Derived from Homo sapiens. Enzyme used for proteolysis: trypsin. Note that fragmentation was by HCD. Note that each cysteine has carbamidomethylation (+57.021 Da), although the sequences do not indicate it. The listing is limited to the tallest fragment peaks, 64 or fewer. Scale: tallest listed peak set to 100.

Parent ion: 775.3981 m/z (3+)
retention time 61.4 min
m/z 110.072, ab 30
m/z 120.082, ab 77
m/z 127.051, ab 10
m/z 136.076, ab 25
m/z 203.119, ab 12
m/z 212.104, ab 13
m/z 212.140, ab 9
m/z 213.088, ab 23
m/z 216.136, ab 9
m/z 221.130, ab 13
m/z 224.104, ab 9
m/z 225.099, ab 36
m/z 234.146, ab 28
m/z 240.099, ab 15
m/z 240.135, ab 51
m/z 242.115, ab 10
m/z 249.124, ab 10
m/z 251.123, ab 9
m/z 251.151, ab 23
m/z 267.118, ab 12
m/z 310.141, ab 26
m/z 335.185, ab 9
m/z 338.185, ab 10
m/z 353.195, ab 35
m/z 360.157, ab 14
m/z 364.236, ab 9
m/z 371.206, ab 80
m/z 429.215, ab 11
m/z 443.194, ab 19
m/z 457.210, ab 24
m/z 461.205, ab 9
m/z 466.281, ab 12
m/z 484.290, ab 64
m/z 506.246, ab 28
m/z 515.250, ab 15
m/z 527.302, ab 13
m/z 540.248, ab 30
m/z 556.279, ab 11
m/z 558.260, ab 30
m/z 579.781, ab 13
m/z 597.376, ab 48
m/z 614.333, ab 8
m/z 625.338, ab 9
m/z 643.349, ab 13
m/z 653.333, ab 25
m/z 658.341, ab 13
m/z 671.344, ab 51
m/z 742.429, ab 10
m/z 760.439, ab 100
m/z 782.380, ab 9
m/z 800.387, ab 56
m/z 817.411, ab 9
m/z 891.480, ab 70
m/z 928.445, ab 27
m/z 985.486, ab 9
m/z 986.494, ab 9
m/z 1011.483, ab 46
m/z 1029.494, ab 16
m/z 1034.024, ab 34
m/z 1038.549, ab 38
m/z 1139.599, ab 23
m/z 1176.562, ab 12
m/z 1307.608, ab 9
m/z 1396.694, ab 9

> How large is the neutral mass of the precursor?
2323.172 Da, from (m/z − 1.00728) × 3.

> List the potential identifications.
GSLPPDFTIEQTFMYIIHSK 99%

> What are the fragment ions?
110.072,Imm-H
120.082,Imm-F
127.051,b2-18
136.076,Imm-Y
213.088,internal-PD
216.136,y2-18
221.130,internal-FT-28
225.099,internal-HS
234.146,y2
240.135,b3-18
249.124,internal-FT
251.151,internal-IH
310.141,internal-PPD
338.185,internal-IHS
353.195,y3-18
360.157,internal-PDF
364.236,internal-IIH
371.206,y3
457.210,internal-PPDF
461.205,internal-PDFT
466.281,y4-18
484.290,y4
527.302,internal-YIIH
558.260,internal-PPDFT
597.376,y5
671.344,internal-PPDFTI
742.429,y6-18
760.439,y6
891.480,y7
985.486,y16(2+)
1034.024,y17(2+)
1038.549,y8
1139.599,y9
1396.694,y11

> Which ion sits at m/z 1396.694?
Peak m/z 1396.694 -> y11: the last 11 residues (EQTFMYIIHSK), charge 1+.

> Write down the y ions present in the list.
y2, y3, y4, y5, y6, y7, y8, y9, y11, y16 and y17.

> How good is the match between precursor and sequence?
Calculated m/z: 775.3926; error: +7.1 ppm.

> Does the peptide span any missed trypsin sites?
No missed sites.